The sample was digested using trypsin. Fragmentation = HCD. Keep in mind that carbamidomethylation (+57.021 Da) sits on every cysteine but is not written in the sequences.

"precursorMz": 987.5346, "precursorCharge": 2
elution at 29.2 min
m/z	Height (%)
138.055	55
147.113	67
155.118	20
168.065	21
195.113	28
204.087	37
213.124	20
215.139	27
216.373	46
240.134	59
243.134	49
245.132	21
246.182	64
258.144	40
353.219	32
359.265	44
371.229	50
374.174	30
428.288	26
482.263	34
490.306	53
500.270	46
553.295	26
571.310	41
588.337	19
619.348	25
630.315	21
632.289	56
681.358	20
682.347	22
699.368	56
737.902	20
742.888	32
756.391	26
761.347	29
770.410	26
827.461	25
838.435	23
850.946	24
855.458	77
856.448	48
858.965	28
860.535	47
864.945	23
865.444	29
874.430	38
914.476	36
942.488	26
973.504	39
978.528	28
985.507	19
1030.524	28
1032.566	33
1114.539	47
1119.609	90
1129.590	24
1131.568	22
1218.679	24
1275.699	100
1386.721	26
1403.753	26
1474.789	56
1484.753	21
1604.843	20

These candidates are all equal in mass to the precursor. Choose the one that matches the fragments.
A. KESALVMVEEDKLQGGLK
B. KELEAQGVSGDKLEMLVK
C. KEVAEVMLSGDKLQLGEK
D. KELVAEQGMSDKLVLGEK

B
Matches (b and y ions) = 4 for A, 26 for B, 4 for C and 7 for D.

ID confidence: 99%
Ions assigned: 147.113 is y1; 215.139 is EL-28 internal; 240.134 is b2-18; 243.134 is EL internal; 245.132 is ML internal; 246.182 is y2; 258.144 is b2; 353.219 is b3-18; 359.265 is y3; 371.229 is b3; 374.174 is LEM internal; 482.263 is b4-18; 490.306 is y4; 500.270 is b4; 553.295 is b5-18; 571.310 is b5; 619.348 is y5; 681.358 is b6-18; 682.347 is b6-17; 699.368 is b6; 737.902 is y14(2+); 742.888 is b14(2+); 756.391 is b7; 827.461 is a8; 838.435 is b8-17; 855.458 is b8; 858.965 is y16(2+); 860.535 is y7; 864.945 is b16(2+); 865.444 is b16(2+) 13C; 914.476 is b17(2+); 942.488 is b9; 978.528 is precursor-18(2+); 1114.539 is b11; 1119.609 is y10; 1218.679 is y11; 1275.699 is y12; 1386.721 is y13-17; 1403.753 is y13; 1474.789 is y14; 1484.753 is b14